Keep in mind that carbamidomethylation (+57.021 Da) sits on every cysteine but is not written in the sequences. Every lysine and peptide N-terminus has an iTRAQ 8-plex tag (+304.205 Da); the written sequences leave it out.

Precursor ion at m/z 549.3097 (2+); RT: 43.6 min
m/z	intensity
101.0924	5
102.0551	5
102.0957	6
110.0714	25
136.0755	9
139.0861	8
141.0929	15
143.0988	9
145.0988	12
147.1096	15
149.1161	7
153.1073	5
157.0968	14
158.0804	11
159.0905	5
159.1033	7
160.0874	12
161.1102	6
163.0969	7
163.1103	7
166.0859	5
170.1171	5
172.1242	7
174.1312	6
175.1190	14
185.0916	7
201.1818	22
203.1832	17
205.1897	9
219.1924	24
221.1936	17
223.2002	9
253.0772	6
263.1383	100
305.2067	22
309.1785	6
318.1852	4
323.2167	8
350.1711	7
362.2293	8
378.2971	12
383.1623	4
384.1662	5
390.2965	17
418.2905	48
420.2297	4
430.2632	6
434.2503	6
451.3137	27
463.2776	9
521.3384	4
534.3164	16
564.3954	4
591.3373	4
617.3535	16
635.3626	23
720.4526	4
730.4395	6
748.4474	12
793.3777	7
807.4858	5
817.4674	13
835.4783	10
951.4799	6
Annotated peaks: {"166.0859": "y1", "263.1383": "y2", "350.1711": "y3", "362.2293": "b1", "463.2776": "b2", "534.3164": "b3", "617.3535": "b4-H2O", "635.3626": "b4", "720.4526": "a5", "730.4395": "b5-H2O", "748.4474": "b5", "807.4858": "a6", "817.4674": "b6-H2O", "835.4783": "b6"}
Call: GTATLSPF
Match probability: 99%
Alternative assignments: n/a
Modified residues: only the fixed ones
Chemical formula: C43[13C]7H80N11[15N]O15
Theoretical neutral mass: 1096.6071 Da
Precursor mass error: -2.1 ppm
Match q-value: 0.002
From protein: Uncharacterized protein (C7M84_022702, A0A3R7T0G8)
Residues: 226-233
Taxon: Penaeus vannamei
Order not shown by the fragments: none

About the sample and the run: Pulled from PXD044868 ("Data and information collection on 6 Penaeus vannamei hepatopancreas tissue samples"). The analysed material came from Penaeus vannamei. Recorded for this sample: material: hepatopancreas; treatment: white spot syndrome virus infection; time: 12 h post infection. Protein digestion was performed with trypsin. Run on Q Exactive HF.